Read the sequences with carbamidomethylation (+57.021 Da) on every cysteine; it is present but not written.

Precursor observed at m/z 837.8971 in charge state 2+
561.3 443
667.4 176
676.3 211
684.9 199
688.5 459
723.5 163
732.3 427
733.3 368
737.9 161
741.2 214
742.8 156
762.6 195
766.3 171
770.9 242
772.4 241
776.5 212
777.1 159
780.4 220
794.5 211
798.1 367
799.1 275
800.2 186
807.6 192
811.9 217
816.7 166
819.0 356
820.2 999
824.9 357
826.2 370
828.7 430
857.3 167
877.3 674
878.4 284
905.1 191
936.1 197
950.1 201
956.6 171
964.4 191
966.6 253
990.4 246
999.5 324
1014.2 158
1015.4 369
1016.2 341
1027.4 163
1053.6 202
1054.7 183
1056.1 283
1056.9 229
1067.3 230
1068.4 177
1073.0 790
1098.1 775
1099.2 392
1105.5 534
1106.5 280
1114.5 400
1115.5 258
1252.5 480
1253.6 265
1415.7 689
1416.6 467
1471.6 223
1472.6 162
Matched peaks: 561.3 -> y5 | 676.3 -> y6 | 877.3 -> y8 | 990.4 -> y9 | 1105.5 -> y10 | 1252.5 -> y11 | 1415.7 -> y12 | 798.1 -> b6 | 999.5 -> b8 | 1114.5 -> b9 | 1471.6 -> b12 | 780.4 -> b6-H2O | 772.4 -> y13++ or y7-H2O | 828.7 -> p-H2O++ | 878.4 -> y8 M+1 | 1106.5 -> y10 M+1 | 1115.5 -> b9 M+1 | 1253.6 -> y11 M+1 | 1416.6 -> y12 M+1 | 1472.6 -> b12 M+1
Rank 1: MQYFDISNDPFLGK (99%)
PTMs: none
Elemental formula: C77H111N17O23S
Calculated mass: 1673.7759 Da
Precursor mass error: +2.2 ppm
Intensity explained: 37%
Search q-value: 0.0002
Protein's organism: Ceratopteris richardii
Precursor neutral mass: 1673.780 Da
Order not fixed by the main ion series: M1-Q2, S7-N8, P10-L12, G13-K14

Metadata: Origin (species): Ceratopteris richardii. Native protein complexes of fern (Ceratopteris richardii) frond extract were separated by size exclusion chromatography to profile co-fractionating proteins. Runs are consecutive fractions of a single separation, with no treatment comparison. Sample details: run type: fraction series; material: frond extract; extract: native extract, size exclusion chromatography. The proteins underwent trypsin digestion. Analysis was carried out on Orbitrap Fusion. Expect fragment mass errors of up to 0.5 m/z.